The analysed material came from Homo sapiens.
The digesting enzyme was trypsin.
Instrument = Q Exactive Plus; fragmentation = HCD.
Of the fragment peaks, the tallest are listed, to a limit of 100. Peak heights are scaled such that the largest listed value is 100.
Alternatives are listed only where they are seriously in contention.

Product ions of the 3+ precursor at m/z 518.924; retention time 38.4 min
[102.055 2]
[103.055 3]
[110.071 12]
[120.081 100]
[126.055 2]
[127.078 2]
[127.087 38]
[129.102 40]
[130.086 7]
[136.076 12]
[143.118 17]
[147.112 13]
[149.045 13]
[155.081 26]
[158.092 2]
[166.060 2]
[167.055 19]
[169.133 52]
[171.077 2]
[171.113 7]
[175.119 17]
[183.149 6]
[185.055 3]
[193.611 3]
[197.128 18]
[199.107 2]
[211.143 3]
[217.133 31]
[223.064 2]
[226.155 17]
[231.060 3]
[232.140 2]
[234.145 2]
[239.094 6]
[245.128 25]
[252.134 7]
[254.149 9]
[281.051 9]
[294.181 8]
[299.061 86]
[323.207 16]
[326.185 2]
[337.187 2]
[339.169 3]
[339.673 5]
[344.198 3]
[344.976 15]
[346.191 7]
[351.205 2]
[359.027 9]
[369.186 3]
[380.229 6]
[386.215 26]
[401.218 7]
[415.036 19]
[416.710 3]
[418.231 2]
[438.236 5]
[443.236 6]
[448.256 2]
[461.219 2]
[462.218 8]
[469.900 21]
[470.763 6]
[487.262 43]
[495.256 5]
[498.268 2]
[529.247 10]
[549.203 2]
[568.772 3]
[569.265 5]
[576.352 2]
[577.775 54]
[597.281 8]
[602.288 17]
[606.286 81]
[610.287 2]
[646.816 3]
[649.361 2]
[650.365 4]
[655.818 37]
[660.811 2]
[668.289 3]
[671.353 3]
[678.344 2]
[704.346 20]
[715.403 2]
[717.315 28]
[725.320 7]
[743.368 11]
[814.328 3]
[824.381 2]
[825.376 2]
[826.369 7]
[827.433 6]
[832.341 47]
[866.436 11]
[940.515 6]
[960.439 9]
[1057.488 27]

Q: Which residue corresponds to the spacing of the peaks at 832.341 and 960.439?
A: They sit 128.098 apart, and that matches lysine (K) (residue mass 128.095).

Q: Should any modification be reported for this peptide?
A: Yes. To be listed: deamidation on N8.

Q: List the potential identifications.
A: FPVGPPKN[Deamidated]DDTPNR, secure, 99%

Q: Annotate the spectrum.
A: [(120.081, "Imm-F"), (127.087, "internal GP-CO"), (155.081, "internal GP"), (158.092, "y1-NH3"), (169.133, "internal PV-CO"), (171.113, "internal TP-CO"), (175.119, "y1"), (193.611, "y3++"), (197.128, "internal PV"), (199.107, "internal TP"), (217.133, "a2"), (226.155, "internal PK"), (231.060, "internal N[Deamidated]D"), (245.128, "b2"), (252.134, "internal GPP"), (254.149, "internal PVG"), (323.207, "internal PPK"), (326.185, "b3-H2O"), (344.198, "b3"), (351.205, "internal PVGP"), (369.186, "y3-NH3"), (380.229, "internal GPPK"), (386.215, "y3"), (401.218, "b4"), (438.236, "internal PPKN[Deamidated]"), (448.256, "internal PVGPP"), (469.900, "y13+++"), (487.262, "y4"), (498.268, "b5"), (529.247, "y9++"), (568.772, "y10-H2O++"), (569.265, "y10-NH3++"), (576.352, "internal PVGPPK"), (577.775, "y10++"), (597.281, "y11-H2O++"), (602.288, "y5"), (606.286, "y11++"), (646.816, "y12-H2O++"), (655.818, "y12++"), (668.289, "internal PPKN[Deamidated]DD"), (704.346, "y13++"), (717.315, "y6"), (814.328, "y7-H2O"), (832.341, "y7"), (960.439, "y8"), (1057.488, "y9")]